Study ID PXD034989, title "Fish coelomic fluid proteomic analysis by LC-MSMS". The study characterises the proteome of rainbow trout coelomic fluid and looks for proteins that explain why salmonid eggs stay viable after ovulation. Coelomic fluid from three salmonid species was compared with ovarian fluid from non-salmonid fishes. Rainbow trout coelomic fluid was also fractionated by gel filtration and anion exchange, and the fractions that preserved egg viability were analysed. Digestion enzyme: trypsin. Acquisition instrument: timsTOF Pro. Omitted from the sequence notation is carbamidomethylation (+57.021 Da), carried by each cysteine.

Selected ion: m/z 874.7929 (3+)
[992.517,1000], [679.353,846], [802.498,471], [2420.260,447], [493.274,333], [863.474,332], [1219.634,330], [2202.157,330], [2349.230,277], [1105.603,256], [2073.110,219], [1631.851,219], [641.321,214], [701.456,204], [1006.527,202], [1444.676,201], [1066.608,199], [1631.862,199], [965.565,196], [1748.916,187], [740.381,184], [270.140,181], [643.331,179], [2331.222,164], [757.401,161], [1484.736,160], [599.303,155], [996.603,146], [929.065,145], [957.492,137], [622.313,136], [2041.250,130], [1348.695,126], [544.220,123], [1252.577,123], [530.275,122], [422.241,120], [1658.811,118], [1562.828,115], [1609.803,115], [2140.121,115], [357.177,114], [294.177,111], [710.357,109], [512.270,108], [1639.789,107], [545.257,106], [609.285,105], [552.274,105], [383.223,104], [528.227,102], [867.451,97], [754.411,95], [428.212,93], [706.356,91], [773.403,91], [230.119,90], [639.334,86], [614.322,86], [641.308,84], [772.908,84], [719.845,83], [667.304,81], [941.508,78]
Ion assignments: 701.46: y7 | 802.50: y8 | 965.57: y9 | 1066.61: y10 | 1631.86: y15 | 1639.79: b15-H2O | 2073.11: y19 | 2202.16: y20 | 2331.22: y21-H2O | 2349.23: y21 | 2420.26: y22
Suggested sequence: TTAFENTLIHDAEITYTGSLLALK
How sure: probable
PTMs: none
Formula: C118H188N28O39
Calculated mass: 2621.3588 Da
Precursor mass error: -0.8 ppm
Matched intensity: 24%
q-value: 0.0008
Protein: LOW QUALITY PROTEIN: apolipoprotein Bb, tandem duplicate 1 (apobb.1, A0A6P6RLQ1)
Location: 1488-1511
Residues the ladder does not order: N6-I9, H10-I14, G18-K24
Likely interfering peptide: VSTLENIEAIWAQFK, charge 2, m/z 874.96; its peaks: 422.24: y3 | 493.27: y4 | 679.35: y5 | 757.40: b7 | 863.47: y7 | 957.49: b9 | 992.52: y8 | 1105.60: y9